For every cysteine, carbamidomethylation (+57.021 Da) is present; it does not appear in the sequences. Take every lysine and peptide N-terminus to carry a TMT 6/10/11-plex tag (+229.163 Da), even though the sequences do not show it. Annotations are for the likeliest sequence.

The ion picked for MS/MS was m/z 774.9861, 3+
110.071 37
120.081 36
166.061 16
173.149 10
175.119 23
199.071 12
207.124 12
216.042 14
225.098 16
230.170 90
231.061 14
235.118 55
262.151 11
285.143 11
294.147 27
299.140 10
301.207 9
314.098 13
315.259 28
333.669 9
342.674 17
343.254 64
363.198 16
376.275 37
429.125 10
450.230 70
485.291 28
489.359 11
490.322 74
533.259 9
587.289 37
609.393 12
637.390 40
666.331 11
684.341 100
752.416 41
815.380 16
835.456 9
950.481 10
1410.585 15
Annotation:
mz,ion
175.12,y(1)
262.15,y(2)
363.20,y(3)
450.23,y(4)
587.29,y(5)
294.15,y(5)(2+)
684.34,y(6)
342.67,y(6)(2+)
815.38,y(7)
343.25,b(1)
490.32,b(2)
637.39,b(3)
752.42,b(4)
285.14,y(5)-H2O(2+)
666.33,y(6)-H2O
333.67,y(6)-H2O(2+)
835.46,b(5)-H3PO4
950.48,b(6)-H3PO4
1410.59,b(10)-H3PO4
315.26,a(1)
609.39,a(3)
207.12,int(PH-CO)
225.10,int(HS)
231.06,int(DD)
235.12,int(PH)
110.07,immonium H
120.08,immonium F
230.17,cleaved tag
ID: IFFDT[+79.9663]DDDDDMPHSTSR
Estimated confidence: 0.99
Modified residues: phosphorylation on T5
Elemental formula: C92[13C]4H141N23[15N]O39PS
Intensity explained: 83%
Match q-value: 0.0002
Organism: Homo sapiens
Measured neutral mass: 2321.936 Da
Stretches of unproven order: T5-D10

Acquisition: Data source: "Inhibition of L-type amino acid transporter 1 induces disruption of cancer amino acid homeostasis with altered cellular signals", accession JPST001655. Organism(s): Homo sapiens. Phosphoproteomics of three human biliary tract cancer cell lines treated briefly with the LAT1 inhibitor JPH203 versus untreated controls. Cells were treated for 15 or 30 minutes to find immediate phosphorylation signaling changes. Recorded for this sample: material: biliary tract cancer cells; strain: KKU-100; time: 15 min; extract: Fe(III)-IMAC phosphopeptide enrichment. Enzyme used for proteolysis: trypsin. Mass spectrometer: Q Exactive.